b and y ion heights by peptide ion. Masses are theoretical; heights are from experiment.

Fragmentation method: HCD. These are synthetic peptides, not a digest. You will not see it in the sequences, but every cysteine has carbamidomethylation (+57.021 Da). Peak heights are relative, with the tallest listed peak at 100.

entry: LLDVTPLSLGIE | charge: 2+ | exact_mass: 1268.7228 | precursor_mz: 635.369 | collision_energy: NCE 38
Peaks
x:148.060 | height:100 | id:y1+
x:227.175 | height:32 | id:b2+
x:261.145 | height:30 | id:y2+
x:318.166 | height:8 | id:y3+
x:342.202 | height:57 | id:b3+
x:431.250 | height:6 | id:y4+
x:441.271 | height:8 | id:b4+
x:518.282 | height:3 | id:y5+
x:542.318 | height:20 | id:b5+
x:639.371 | height:10 | id:b6+
x:728.419 | height:10 | id:y7+
x:752.455 | height:4 | id:b7+
x:829.467 | height:1 | id:y8+
x:839.487 | height:7 | id:b8+
x:1009.593 | height:2 | id:b10+

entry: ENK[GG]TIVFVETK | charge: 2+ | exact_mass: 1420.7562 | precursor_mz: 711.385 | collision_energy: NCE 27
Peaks
x:147.113 | height:15 | id:y1+
x:244.093 | height:4 | id:b2+
x:248.160 | height:39 | id:y2+
x:377.203 | height:33 | id:y3+
x:476.271 | height:29 | id:y4+
x:486.231 | height:29 | id:b3+
x:587.278 | height:3 | id:b4+
x:589.843 | height:32 | id:y9++
x:623.340 | height:89 | id:y5+
x:646.864 | height:15 | id:y10++
x:700.362 | height:3 | id:b5+
x:722.408 | height:83 | id:y6+
x:799.431 | height:8 | id:b6+
x:835.492 | height:55 | id:y7+
x:936.540 | height:100 | id:y8+
x:946.499 | height:6 | id:b7+
x:1045.568 | height:5 | id:b8+

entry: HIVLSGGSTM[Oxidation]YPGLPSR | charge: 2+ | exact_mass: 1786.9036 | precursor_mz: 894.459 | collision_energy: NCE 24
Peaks
x:175.119 | height:3 | id:y1+
x:251.150 | height:92 | id:b2+
x:350.219 | height:40 | id:b3+
x:359.204 | height:39 | id:y3+
x:463.303 | height:30 | id:b4+
x:472.288 | height:3 | id:y4+
x:529.309 | height:3 | id:y5+
x:550.335 | height:17 | id:b5+
x:607.356 | height:7 | id:b6+
x:626.362 | height:35 | id:y6+
x:664.378 | height:6 | id:b7+
x:751.410 | height:3 | id:b8+
x:769.388 | height:5 | id:y15++
x:789.425 | height:9 | id:y7+
x:936.461 | height:6 | id:y8+
x:999.493 | height:7 | id:b10+
x:1037.508 | height:8 | id:y9+
x:1124.541 | height:5 | id:y10+
x:1162.556 | height:23 | id:b11+
x:1181.562 | height:12 | id:y11+
x:1238.583 | height:35 | id:y12+
x:1325.615 | height:53 | id:y13+
x:1429.714 | height:21 | id:b14+
x:1438.699 | height:46 | id:y14+
x:1537.768 | height:100 | id:y15+
x:1650.852 | height:5 | id:y16+

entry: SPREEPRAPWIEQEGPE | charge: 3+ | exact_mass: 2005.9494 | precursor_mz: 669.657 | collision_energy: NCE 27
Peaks
x:148.060 | height:1 | id:y1+
x:185.092 | height:2 | id:b2+
x:245.113 | height:84 | id:y2+
x:302.135 | height:30 | id:y3+
x:426.720 | height:1 | id:b7++
x:431.177 | height:4 | id:y4+
x:462.238 | height:2 | id:b8++
x:559.236 | height:2 | id:y5+
x:599.278 | height:8 | id:b5+
x:603.804 | height:11 | id:b10++
x:660.346 | height:27 | id:b11++
x:724.868 | height:28 | id:b12++
x:788.897 | height:32 | id:b13++
x:853.418 | height:58 | id:b14++
x:881.929 | height:100 | id:b15++

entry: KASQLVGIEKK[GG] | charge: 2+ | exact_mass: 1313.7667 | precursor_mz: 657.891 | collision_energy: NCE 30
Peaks
x:200.139 | height:18 | id:b2+
x:261.156 | height:68 | id:y1+
x:287.171 | height:7 | id:b3+
x:389.251 | height:52 | id:y2+
x:415.230 | height:4 | id:b4+
x:518.293 | height:40 | id:y3+
x:528.314 | height:22 | id:b5+
x:627.382 | height:41 | id:b6+
x:631.377 | height:17 | id:y4+
x:684.404 | height:10 | id:b7+
x:688.399 | height:100 | id:y5+
x:787.467 | height:65 | id:y6+
x:797.488 | height:38 | id:b8+
x:900.551 | height:33 | id:y7+
x:926.531 | height:21 | id:b9+
x:1028.610 | height:6 | id:y8+
x:1054.625 | height:24 | id:b10+
x:1115.642 | height:46 | id:y9+
x:1186.679 | height:30 | id:y10+

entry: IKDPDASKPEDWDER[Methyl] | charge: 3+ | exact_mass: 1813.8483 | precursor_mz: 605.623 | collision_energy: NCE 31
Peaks
x:189.135 | height:5 | id:y1+
x:242.186 | height:17 | id:b2+
x:318.177 | height:33 | id:y2+
x:357.213 | height:23 | id:b3+
x:433.204 | height:2 | id:y3+
x:480.707 | height:13 | id:y7++
x:544.754 | height:4 | id:y8++
x:569.293 | height:2 | id:b5+
x:588.270 | height:2 | id:y9++
x:619.283 | height:9 | id:y4+
x:623.789 | height:12 | id:y10++
x:681.302 | height:7 | id:y11++
x:727.362 | height:2 | id:b7+
x:729.828 | height:100 | id:y12++
x:734.310 | height:6 | id:y5+
x:749.346 | height:2 | id:b13++
x:787.342 | height:53 | id:y13++
x:851.389 | height:10 | id:y14++
x:855.457 | height:3 | id:b8+
x:863.353 | height:4 | id:y6+
x:960.406 | height:65 | id:y7+
x:1088.501 | height:6 | id:y8+
x:1175.533 | height:6 | id:y9+
x:1246.570 | height:2 | id:y10+

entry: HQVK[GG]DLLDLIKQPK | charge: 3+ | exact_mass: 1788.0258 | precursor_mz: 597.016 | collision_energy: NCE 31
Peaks
x:147.113 | height:18 | id:y1+
x:244.166 | height:58 | id:y2+
x:266.125 | height:34 | id:b2+
x:363.747 | height:24 | id:y6++
x:365.193 | height:11 | id:b3+
x:372.224 | height:12 | id:y3+
x:418.225 | height:31 | id:b6++
x:421.261 | height:24 | id:y7++
x:474.767 | height:15 | id:b7++
x:477.803 | height:23 | id:y8++
x:500.319 | height:64 | id:y4+
x:532.280 | height:40 | id:b8++
x:534.345 | height:22 | id:y9++
x:588.822 | height:30 | id:b9++
x:607.331 | height:13 | id:b4+
x:613.403 | height:58 | id:y5+
x:712.927 | height:22 | id:y11++
x:722.358 | height:32 | id:b5+
x:726.487 | height:29 | id:y6+
x:762.461 | height:41 | id:y12++
x:773.441 | height:12 | id:b12++
x:826.491 | height:34 | id:y13++
x:835.442 | height:42 | id:b6+
x:841.514 | height:100 | id:y7+
x:948.526 | height:13 | id:b7+
x:954.598 | height:39 | id:y8+
x:1063.553 | height:25 | id:b8+